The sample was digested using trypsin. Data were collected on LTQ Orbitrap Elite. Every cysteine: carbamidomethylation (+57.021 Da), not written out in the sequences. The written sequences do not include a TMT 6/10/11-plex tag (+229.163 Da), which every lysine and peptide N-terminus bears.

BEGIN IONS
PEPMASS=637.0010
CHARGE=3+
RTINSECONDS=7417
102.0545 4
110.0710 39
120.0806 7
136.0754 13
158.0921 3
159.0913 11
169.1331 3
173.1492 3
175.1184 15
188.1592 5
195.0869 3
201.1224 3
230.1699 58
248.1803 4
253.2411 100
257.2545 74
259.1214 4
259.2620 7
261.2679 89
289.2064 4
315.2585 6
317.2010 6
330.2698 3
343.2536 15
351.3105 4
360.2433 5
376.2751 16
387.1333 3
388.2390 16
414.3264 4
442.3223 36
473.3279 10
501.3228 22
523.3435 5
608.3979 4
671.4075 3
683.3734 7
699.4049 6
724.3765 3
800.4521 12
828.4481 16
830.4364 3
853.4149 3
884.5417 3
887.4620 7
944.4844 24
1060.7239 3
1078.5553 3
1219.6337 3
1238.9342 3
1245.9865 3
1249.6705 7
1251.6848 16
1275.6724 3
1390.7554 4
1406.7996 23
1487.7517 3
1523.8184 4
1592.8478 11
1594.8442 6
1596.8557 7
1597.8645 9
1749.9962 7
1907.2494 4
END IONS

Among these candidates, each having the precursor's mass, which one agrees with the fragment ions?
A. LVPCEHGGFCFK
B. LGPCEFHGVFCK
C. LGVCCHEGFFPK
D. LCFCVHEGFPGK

It's A: LVPCEHGGFCFK. Matched b and y ions: 10 for A, 3 for B, 3 for C and 2 for D.

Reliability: secure
Peak annotations:
| m/z | ion |
|---|---|
| 102.05 | immonium E |
| 110.07 | immonium H |
| 120.08 | immonium F |
| 230.17 | whole tag |
| 315.26 | a1 |
| 343.25 | b1 |
| 376.28 | y1 |
| 387.13 | internal PCE |
| 414.33 | a2 |
| 442.32 | b2 |
| 523.34 | y2 |
| 671.41 | a4 |
| 683.37 | y3 |
| 699.40 | b4 |
| 800.45 | a5 |
| 828.45 | b5 |
| 830.44 | y4 |
| 887.46 | y5 |
| 944.48 | y6 |